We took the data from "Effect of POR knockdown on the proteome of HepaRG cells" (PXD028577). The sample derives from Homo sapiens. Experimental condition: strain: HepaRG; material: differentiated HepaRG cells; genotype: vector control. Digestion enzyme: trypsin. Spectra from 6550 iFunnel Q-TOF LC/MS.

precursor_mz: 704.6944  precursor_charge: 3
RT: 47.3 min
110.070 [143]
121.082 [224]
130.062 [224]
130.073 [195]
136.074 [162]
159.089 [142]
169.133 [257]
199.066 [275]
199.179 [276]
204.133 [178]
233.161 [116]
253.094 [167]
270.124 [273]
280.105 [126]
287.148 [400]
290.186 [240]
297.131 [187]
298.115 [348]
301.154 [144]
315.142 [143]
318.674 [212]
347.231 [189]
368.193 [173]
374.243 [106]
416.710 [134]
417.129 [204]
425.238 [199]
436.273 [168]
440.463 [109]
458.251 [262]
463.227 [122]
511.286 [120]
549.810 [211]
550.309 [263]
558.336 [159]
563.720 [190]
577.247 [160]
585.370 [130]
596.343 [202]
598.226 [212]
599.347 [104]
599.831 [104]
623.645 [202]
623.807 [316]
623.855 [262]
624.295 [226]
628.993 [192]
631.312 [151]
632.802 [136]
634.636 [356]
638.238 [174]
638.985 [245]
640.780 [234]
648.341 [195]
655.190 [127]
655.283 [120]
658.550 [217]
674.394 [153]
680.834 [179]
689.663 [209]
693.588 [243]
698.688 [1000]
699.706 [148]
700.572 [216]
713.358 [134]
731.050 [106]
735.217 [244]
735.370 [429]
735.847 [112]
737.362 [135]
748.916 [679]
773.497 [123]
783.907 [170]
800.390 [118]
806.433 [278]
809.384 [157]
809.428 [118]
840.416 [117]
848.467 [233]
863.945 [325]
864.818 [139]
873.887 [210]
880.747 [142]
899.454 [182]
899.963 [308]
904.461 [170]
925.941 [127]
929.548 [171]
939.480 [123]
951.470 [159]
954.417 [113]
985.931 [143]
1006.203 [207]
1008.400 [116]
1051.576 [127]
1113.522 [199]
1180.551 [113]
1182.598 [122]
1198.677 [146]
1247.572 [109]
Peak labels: 648.341 is y5, 735.370 is y6, 368.193 is y6(2+), 848.467 is y7, 549.810 is y9(2+), 599.347 is y10(2+), 748.916 is y12(2+), 806.433 is y13(2+), 863.945 is y14(2+), 899.454 is y15(2+), 315.142 is b2, 632.802 is b10(2+), 631.312 is y5-17, 297.131 is b2-18, 298.115 is b2-17, 598.226 is b5-18, 1247.572 is b10-17, 623.807 is b10-18(2+), 624.295 is b10-17(2+), 680.834 is b11-17(2+), 287.148 is a2, 698.688 is precursor-18(3+), 110.070 is imm. H, 136.074 is imm. Y, 159.089 is imm. W, 550.309 is y9(2+) isotope, 899.963 is y15(2+) isotope
Top candidate: QWADDWLVHLISPNVYR (99%)
Modified residues: none
Elemental formula: C99H142N26O26
Calculated monoisotopic mass: 2111.0589 Da
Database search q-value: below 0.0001
From protein: Prostaglandin E synthase 2 (PTGES2, Q9H7Z7)
Protein's organism: Homo sapiens
Observed mass: 2111.061 Da
Order taken from the database: Q1-W2, W6-L7, H9-L10, P13-R17